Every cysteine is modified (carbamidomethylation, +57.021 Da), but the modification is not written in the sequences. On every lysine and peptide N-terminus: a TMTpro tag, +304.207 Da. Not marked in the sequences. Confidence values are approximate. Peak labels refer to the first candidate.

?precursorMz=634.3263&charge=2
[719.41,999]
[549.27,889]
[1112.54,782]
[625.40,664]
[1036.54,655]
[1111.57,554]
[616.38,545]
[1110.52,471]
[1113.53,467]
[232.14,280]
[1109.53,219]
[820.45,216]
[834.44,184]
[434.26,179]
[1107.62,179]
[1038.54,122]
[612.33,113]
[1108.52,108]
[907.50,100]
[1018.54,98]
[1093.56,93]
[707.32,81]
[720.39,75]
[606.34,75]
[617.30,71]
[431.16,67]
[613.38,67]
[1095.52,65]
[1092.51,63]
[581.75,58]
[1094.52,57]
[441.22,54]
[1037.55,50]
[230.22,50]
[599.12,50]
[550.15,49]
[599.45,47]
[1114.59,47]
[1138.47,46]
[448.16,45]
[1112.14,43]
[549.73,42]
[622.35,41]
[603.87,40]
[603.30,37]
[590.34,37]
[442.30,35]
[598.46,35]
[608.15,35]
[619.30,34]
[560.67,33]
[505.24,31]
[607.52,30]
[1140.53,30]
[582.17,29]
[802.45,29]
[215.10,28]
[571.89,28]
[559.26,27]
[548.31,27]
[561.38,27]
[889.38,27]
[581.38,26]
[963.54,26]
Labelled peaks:
y2-NH3: 215.10
y2: 232.14
y4-NH3: 431.16
b1: 434.26
y4: 448.16
b2: 549.27
y5: 561.38
b3: 606.34
b3 isotope: 607.52
parent-H2O++: 625.40
b4: 707.32
y7: 719.41
y7 isotope: 720.39
b5-H2O: 802.45
b5: 820.45
y8: 834.44
b6: 907.50
b7-H2O: 1018.54
b7: 1036.54
b7 isotope: 1037.55
b8: 1093.56
b8 isotope: 1094.52
Candidate: EDGTLSEGR
Assignment confidence: 99%
Error: +0.3 ppm | Matched intensity: 50% | Protein: Gluconolactonase (KY5_7883c, A0A291QMF2) | Location: 213-221 | Protein's organism: Streptomyces formicae | Precursor neutral mass: 1266.638 Da | Stretches of unproven order: none

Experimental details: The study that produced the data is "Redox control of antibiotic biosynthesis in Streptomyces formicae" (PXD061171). Species sampled: Streptomyces formicae. Sample conditions: material: whole-cell biomass; medium: SFM agar; time: 5 days growth. Protease used: trypsin. The mass spectrometer used was Orbitrap Eclipse, with CID as the fragmentation method. MS2 resolution: low (0.5 m/z tolerance).